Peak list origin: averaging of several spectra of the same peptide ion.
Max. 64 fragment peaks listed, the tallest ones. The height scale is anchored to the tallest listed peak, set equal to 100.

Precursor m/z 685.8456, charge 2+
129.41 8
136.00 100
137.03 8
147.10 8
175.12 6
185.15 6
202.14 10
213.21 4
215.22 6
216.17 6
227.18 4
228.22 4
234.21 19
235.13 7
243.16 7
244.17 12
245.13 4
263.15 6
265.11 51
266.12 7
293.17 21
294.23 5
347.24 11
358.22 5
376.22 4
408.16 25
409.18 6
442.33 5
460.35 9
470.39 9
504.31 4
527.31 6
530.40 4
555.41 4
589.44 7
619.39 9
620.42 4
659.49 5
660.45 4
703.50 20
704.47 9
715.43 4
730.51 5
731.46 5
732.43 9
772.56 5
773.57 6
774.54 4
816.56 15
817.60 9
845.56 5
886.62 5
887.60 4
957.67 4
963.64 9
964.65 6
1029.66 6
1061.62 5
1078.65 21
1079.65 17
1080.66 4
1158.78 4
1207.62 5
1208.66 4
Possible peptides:
- YEDFINELISK	99%
PTMs: none | Monoisotopic mass: 1369.6765 Da | Matched intensity: 45% | Bond coverage: 9 of 10
Peak annotations:
147.10,y_1
234.21,y_2
265.11,a_2
293.17,b_2
347.24,y_3
408.16,b_3
409.18,b_3 M+1
442.33,y_4-H2O
460.35,y_4
527.31,a_4
555.41,b_4
589.44,y_5
703.50,y_6
704.47,y_6 M+1
816.56,y_7
817.60,y_7 M+1
963.64,y_8
964.65,y_8 M+1
1061.62,y_9-NH3
1078.65,y_9
1079.65,y_9 M+1

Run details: The sample analysed here came from Zea mays. Fragmented by HCD. Low-resolution MS/MS; allow 0.5 m/z on fragment masses.